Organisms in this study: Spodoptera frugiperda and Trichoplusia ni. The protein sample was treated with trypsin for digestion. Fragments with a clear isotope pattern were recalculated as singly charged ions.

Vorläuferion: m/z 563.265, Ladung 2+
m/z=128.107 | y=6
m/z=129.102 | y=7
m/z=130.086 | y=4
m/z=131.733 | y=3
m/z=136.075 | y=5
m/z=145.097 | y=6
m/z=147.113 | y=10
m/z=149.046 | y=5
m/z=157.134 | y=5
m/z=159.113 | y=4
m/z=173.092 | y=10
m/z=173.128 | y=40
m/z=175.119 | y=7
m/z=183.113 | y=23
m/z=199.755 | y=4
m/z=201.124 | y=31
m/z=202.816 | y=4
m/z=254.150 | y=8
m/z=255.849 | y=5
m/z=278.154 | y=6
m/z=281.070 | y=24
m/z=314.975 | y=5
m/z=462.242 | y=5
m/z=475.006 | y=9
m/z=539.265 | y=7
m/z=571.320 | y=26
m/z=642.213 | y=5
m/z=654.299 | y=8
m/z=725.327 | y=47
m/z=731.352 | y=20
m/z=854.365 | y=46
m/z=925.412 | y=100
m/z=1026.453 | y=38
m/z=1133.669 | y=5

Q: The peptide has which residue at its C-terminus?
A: Residue: lysine (K).

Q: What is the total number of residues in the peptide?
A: Residue count: 10.

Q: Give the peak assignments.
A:
m/z 147.113: y1
m/z 278.154: y2
m/z 539.265: y4
m/z 654.299: y5
m/z 725.327: y6
m/z 854.365: y7
m/z 925.412: y8
m/z 1026.453: y9
m/z 201.124: b2
m/z 129.102: y1-H2O
m/z 130.086: y1-NH3
m/z 183.113: b2-H2O
m/z 254.150: b3-H2O
m/z 173.128: a2
m/z 145.097: int(TA-CO)
m/z 173.092: int(TA)

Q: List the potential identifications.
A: VTAEADNFMK (firm)

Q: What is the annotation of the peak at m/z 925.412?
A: m/z 925.412 = y8; the last 8 residues (AEADNFMK), charge 1+.